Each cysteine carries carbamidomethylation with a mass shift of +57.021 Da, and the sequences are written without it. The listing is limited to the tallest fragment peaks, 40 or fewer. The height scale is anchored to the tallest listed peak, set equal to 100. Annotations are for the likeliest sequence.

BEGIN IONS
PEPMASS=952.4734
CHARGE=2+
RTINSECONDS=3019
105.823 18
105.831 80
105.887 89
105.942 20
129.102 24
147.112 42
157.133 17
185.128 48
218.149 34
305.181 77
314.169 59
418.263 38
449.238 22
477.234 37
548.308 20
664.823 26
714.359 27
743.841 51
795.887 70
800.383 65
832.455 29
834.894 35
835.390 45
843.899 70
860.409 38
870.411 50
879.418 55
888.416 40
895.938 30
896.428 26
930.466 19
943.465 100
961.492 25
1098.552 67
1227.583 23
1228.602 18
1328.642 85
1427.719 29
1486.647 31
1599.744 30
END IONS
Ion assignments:
mz,ion
147.112,y1 +K
218.149,y2 +A
305.181,y3 +S
418.263,y4 +L
832.455,y7 +REE
961.492,y8 +E
1098.552,y9 +H
1227.583,y10 +E
1328.642,y11 +T
664.823,y11++
1427.719,y12 +V
714.359,y12++
795.887,y13++ +Y
860.409,y14++ +E
895.938,y15++ +A
185.128,b2 +LA
314.169,b3 +E
477.234,b4 +Y
1228.602,b10
743.841,b12++ +EE
1599.744,b13 +L
800.383,b13++
843.899,b14++ +S
879.418,b15++ +A
129.102,y1-H2O
834.894,b14-H2O++
835.390,b14-NH3++
870.411,b15-H2O++
157.133,a2
449.238,a4
What it could be:
  LAEYVTEHEREELSAK (99%)
Modifications: none; Chemical formula: C82H130N22O30; Calculated mass: 1902.9323 Da; Matched intensity: 74%; Observed mass: 1902.932 Da; Order not fixed by the main ion series: none

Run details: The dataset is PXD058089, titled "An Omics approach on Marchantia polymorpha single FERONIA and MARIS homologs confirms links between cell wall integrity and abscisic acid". Sample from Marchantia polymorpha. Recorded for this sample: run type: fraction series; material: thallus with rhizoids; pooled conditions: Tak-1, Tak-2, Mpfer-1, Mpmri-1; extract: strong cation exchange fractionation; fraction: SCX fraction 8. Digestion protease: trypsin. The measurements used Q Exactive Plus as the mass spectrometer and HCD for fragmentation.